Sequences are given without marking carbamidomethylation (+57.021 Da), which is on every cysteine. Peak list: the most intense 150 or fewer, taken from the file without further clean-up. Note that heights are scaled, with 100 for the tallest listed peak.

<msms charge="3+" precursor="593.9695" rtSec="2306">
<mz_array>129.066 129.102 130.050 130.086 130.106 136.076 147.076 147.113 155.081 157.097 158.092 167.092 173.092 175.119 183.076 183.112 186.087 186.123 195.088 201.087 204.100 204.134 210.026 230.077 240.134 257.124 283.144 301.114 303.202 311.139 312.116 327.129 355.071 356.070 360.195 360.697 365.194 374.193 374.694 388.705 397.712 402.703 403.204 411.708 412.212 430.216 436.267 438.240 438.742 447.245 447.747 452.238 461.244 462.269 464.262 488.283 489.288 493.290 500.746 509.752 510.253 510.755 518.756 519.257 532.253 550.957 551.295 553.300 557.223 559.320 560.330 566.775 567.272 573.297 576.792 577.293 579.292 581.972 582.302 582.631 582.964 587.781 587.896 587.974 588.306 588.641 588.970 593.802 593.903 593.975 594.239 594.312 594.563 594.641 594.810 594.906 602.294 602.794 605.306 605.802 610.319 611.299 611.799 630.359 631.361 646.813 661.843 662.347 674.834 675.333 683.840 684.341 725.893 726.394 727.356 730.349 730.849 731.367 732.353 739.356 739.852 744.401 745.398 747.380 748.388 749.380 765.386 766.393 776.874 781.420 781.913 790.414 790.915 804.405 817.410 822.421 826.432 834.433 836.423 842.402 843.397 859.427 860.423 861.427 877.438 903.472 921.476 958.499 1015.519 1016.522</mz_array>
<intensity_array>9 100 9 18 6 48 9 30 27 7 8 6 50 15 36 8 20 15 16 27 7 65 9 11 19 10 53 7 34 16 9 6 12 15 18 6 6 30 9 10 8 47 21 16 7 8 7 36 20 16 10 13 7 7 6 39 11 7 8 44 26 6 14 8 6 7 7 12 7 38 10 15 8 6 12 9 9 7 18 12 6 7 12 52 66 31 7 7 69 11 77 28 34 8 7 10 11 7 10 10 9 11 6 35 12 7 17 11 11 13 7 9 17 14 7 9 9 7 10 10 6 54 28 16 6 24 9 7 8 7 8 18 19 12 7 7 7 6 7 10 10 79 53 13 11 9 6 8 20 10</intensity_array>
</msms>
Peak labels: y1 +K 147.11, y2 +G 204.13, y3 +V 303.20, y5 +GQ 488.28, y6 +A 559.32, y7 +A 630.36, y8 +N 744.40, y9 +N(deam) 859.43, y9²⁺ 430.22, y10 +V 958.50, y11 +G 1015.52, y12²⁺ +H 576.79, y13²⁺ +G 605.31, y14²⁺ +L 661.84, y15²⁺ +K 725.89, y16²⁺ +E 790.41, y17³⁺ +A 550.96, b2 +EA 201.09, b7 765.39, b8 +G 822.42, b8²⁺ 411.71, b9 +V 921.48, b9²⁺ 461.24, b10²⁺ +N(deam) 518.76, b12²⁺ +NA 611.30, b13²⁺ +A 646.81, b14²⁺ +G 675.33, b15²⁺ +Q 739.36, b17²⁺ +VG 817.41, y1-H2O 129.10, y1-NH3 130.09, y2-H2O 186.12, y9-NH3 842.40, b2-H2O 183.08, b3-H2O 312.12, b5-H2O 553.30, b6-H2O 610.32, b7-H2O 747.38, b7-H2O²⁺ 374.19, b8-H2O 804.41, b8-H2O²⁺ 402.70, b9-H2O 903.47, b9-H2O²⁺ 452.24, b10-H2O²⁺ 509.75, b11-H2O²⁺ 566.78, b12-H2O²⁺ 602.29, b15-H2O²⁺ 730.35, a2 173.09, parent-H2O³⁺ 587.97, parent³⁺ 593.98, internal-AG 129.07, internal-GV 157.10, internal-NA-CO 158.09, internal-GH-CO 167.09, internal-NA 186.09, internal-GH 195.09, internal-N(deam)N 230.08, internal-NAA 257.12, internal-N(deam)NA 301.11, internal-LGHG 365.19, internal-KLGH 436.27, y1-H2O isotope 130.11, b7-H2O²⁺ isotope 374.69, b8-H2O²⁺ isotope 403.20, b8²⁺ isotope 412.21, y5 isotope 489.29, b10-H2O²⁺ isotope 510.25, b10-H2O²⁺ 2nd isotope 510.76, b10²⁺ isotope 519.26, y17³⁺ isotope 551.30, b11-H2O²⁺ isotope 567.27, y12²⁺ isotope 577.29, parent-H2O³⁺ isotope 588.31, parent-H2O³⁺ 2nd isotope 588.64, parent-H2O³⁺ 3rd isotope 588.97, b12-H2O²⁺ isotope 602.79, y13²⁺ isotope 605.80, b12²⁺ isotope 611.80, y7 isotope 631.36, y14²⁺ isotope 662.35, y15²⁺ isotope 726.39, b15-H2O²⁺ isotope 730.85, b15²⁺ isotope 739.85, y8 isotope 745.40, b7-H2O isotope 748.39, b7 isotope 766.39, y16²⁺ isotope 790.92, y9 isotope 860.42, y9 2nd isotope 861.43, y11 isotope 1016.52
Assignment: EAEKLGHGVN(deam)NAAGQVGK (0.99)
PTMs: deamidation on N10; Elemental formula: C74H122N24O27; Monoisotopic mass: 1778.8911 Da; Precursor error: -2.5 ppm; Explained intensity: 66%; From protein: Suprabasin (SBSN, Q6UWP8); Residues: 111-128; Species: Homo sapiens; Precursor neutral mass: 1778.887 Da

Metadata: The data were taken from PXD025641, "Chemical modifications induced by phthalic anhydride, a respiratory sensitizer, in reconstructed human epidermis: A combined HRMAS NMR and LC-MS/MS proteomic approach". Taxonomy: Homo sapiens. Conditions of this sample: material: reconstructed human epidermis. Digested with trypsin. Tandem mass spectra were obtained on Q Exactive HF.